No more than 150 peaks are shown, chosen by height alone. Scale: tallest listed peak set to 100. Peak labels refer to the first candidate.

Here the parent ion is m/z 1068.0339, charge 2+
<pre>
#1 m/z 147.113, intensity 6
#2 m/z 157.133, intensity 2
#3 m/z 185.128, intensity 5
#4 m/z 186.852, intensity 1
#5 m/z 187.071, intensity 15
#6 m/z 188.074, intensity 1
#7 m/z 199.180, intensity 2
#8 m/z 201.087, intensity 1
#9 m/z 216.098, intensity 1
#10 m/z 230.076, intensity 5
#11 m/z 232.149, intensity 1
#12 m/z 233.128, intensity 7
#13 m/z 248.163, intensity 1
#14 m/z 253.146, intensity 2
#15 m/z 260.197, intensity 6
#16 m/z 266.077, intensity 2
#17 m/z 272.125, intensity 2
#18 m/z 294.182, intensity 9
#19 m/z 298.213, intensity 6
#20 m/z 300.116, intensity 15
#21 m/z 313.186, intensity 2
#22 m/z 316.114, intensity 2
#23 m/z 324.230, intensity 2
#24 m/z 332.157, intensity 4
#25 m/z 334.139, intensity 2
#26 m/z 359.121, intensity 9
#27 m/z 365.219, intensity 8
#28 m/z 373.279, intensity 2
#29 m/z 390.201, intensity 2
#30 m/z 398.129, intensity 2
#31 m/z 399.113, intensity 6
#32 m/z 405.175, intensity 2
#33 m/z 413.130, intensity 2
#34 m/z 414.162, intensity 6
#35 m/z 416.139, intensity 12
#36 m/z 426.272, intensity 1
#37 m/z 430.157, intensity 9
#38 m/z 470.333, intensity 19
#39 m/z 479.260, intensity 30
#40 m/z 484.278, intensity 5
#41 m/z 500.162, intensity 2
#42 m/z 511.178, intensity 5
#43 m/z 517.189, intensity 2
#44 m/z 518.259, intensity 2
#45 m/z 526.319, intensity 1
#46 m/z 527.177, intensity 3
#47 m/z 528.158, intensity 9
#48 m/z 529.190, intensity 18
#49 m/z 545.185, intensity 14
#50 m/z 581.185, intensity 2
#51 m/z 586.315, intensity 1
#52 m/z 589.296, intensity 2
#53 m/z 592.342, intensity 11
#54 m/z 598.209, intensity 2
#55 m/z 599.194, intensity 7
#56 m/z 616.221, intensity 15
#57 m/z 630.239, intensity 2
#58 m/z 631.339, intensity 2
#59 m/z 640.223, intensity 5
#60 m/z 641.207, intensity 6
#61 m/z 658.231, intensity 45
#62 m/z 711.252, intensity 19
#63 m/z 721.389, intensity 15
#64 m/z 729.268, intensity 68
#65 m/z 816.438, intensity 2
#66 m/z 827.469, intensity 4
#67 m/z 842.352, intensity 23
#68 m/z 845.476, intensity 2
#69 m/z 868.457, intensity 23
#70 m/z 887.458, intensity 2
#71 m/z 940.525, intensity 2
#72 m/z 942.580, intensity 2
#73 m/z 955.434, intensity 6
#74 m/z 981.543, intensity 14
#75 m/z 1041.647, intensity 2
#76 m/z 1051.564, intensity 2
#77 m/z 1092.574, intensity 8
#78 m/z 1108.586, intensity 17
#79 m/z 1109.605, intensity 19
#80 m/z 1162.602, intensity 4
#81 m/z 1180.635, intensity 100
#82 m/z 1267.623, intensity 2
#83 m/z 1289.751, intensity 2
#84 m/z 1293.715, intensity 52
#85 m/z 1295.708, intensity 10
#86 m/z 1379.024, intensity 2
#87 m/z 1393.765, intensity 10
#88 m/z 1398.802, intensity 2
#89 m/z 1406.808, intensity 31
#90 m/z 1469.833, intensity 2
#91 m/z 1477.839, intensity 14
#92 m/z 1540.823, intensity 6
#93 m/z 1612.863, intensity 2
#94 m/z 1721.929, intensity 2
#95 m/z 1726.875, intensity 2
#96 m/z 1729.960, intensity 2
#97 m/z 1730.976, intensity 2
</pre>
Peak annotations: 147.113 -> y1+ | 157.133 -> int AL-CO | 185.128 -> int AL | 187.071 -> int GE | 188.074 -> int GE isotope | 201.087 -> int EA | 230.076 -> int ND | 272.125 -> a3+ | 294.182 -> y2+ | 298.213 -> int ALI | 300.116 -> b3+ | 313.186 -> int IAQ | 316.114 -> int DEA | 359.121 -> int END | 365.219 -> y3+ | 390.201 -> int LFE | 414.162 -> b4+ | 416.139 -> int GEND | 426.272 -> int LIAQ | 430.157 -> int NDEA | 479.260 -> y4+ | 511.178 -> b5-H2O+ | 518.259 -> int QLFE | 529.190 -> b5+ | 592.342 -> y5+ | 630.239 -> a6+ | 640.223 -> b6-H2O+ | 641.207 -> b6-NH3+ | 658.231 -> b6+ | 711.252 -> b7-H2O+ | 721.389 -> y6+ | 729.268 -> b7+ | 842.352 -> b8+ | 868.457 -> y7+ | 955.434 -> b9+ | 981.543 -> y8+ | 1092.574 -> y9-NH3+ | 1109.605 -> y9+ | 1180.635 -> y10+ | 1267.623 -> b12+ | 1293.715 -> y11+ | 1406.808 -> y12+ | 1477.839 -> y13+ | 1721.929 -> y15+
Interpretation: [Acetyl]-AGENDEALIAQLFEINAFK, 99%
Modified residues: acetylation on the N-terminus
Monoisotopic mass: 2134.0582 Da
Precursor mass error: -2.3 ppm
Protein match: Uridine 5'-monophosphate synthase (NEMVEDRAFT_v1g81583, A7RH78)
Protein positions: 2-20
Observed mass: 2134.053 Da
Order not fixed by the main ion series: A1-E3

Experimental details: Sample origin: Nematostella vectensis. The proteins had been digested by trypsin. Measured on Q Exactive. Fragment peaks have been charge-reduced to 1+ wherever their charge could be determined.